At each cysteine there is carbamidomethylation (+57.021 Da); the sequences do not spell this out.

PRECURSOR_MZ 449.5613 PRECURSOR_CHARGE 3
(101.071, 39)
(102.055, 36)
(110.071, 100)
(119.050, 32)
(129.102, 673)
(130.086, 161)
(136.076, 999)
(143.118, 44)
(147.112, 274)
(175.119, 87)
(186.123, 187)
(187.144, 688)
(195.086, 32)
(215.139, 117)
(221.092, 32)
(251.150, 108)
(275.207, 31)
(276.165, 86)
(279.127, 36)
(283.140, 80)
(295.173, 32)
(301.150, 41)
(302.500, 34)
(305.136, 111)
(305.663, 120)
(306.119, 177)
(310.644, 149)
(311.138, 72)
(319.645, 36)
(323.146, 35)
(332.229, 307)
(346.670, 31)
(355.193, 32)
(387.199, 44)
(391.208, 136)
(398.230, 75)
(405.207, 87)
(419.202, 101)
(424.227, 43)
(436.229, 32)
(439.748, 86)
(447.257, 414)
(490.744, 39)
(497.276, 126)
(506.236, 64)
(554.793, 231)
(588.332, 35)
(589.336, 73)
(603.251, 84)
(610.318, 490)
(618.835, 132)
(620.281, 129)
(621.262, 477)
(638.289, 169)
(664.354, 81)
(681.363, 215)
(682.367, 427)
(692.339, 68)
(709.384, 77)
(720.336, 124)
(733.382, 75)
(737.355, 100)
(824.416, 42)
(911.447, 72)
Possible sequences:
- QGHISDVYDGKK | 99%
Modifications: none | Calculated monoisotopic mass: 1345.6626 Da | Mass error: -0.4 ppm | Intensity explained: 64% | Bond coverage: 9 of 11 | Precursor neutral mass: 1345.662 Da | Order not fixed by the main ion series: Q1-H3
Fragment ions: {"101.071": "a1", "110.071": "Imm-H", "129.102": "y1-H2O", "130.086": "y1-NH3", "136.076": "Imm-Y", "147.112": "y1", "186.123": "int GK", "195.086": "int GH", "251.150": "int HI", "275.207": "y2", "301.150": "int DGK", "305.136": "b3-H2O", "305.663": "y5++", "306.119": "b3-NH3", "310.644": "b6-H2O++", "311.138": "b6-NH3++", "319.645": "b6++", "323.146": "b3", "332.229": "y3", "355.193": "y6++", "419.202": "b4-NH3", "436.229": "b4", "447.257": "y4", "506.236": "b5-NH3", "610.318": "y5", "620.281": "b6-H2O", "621.262": "b6-NH3", "638.289": "b6", "709.384": "y6", "720.336": "b7-NH3", "737.355": "b7", "824.416": "y7", "911.447": "y8"}

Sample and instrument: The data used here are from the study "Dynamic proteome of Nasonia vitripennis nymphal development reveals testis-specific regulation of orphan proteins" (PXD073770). In terms of species, the sample is from Nasonia vitripennis. The peptides result from digestion with trypsin. Instrument for these spectra: Q Exactive HF.